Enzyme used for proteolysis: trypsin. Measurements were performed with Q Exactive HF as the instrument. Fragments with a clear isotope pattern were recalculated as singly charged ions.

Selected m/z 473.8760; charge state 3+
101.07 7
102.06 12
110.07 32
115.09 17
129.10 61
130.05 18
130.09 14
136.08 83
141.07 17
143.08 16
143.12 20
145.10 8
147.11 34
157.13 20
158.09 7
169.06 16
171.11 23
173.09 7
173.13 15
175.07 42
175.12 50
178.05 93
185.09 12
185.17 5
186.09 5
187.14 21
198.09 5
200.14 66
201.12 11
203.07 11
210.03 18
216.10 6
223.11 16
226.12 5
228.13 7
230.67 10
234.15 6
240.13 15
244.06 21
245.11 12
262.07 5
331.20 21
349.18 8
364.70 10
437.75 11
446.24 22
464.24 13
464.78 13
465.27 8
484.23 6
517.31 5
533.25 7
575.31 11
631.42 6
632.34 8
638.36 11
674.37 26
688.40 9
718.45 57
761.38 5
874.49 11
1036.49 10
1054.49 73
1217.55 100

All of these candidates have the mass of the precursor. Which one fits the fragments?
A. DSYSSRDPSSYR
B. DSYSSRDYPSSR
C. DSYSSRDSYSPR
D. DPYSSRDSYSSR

B
The number of matched b and y ions is 5 for A, 7 for B, 5 for C and 2 for D.

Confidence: 99%
Fragment ions:
ion	m/z
y_1 +R	175.12
y_3 +SS	349.18
y_4 +P	446.24
y_8(2+)	484.23
y_9 +S	1054.49
y_10 +Y	1217.55
b_2 +DS	203.07
y_1-NH3	158.09
y_9-H2O	1036.49
a_2	175.07
imm. Y	136.08